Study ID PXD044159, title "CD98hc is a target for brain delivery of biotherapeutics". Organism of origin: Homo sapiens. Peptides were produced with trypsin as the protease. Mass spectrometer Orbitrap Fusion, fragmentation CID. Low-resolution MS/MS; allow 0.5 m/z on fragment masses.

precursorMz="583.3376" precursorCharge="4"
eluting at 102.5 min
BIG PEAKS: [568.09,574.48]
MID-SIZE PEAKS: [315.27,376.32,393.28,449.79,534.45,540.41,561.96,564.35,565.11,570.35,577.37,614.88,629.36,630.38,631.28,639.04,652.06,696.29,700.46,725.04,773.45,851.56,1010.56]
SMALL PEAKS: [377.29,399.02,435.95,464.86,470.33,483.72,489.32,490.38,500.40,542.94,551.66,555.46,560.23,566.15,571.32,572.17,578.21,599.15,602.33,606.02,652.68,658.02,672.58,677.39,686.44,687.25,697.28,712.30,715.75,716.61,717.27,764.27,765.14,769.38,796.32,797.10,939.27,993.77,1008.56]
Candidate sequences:
1) VNNASLIGLGYTQTLRPGVK(+229.16) | 0.99
Elemental formula: C101[13C]4H177N28[15N]O30
Calculated mass: 2329.3321 Da
Precursor error: -4.6 ppm
Explained intensity: 34%
Bond coverage: 10 of 19
Measured neutral mass: 2329.321 Da
Residues whose order the peaks leave open: V1-I7, Q13-T14, P17-V19
Peak labels: 376.32 y1; 629.36 y4; 315.27 y4(2+); 393.28 y5(2+); 449.79 y6(2+); 564.35 y8(2+); 614.88 y9(2+); 696.29 y10(2+); 725.04 y11(2+); 540.41 y13(3+); 712.30 b7; 769.38 b8; 773.45 b15(2+); 851.56 b16(2+); 630.38 y4 iso1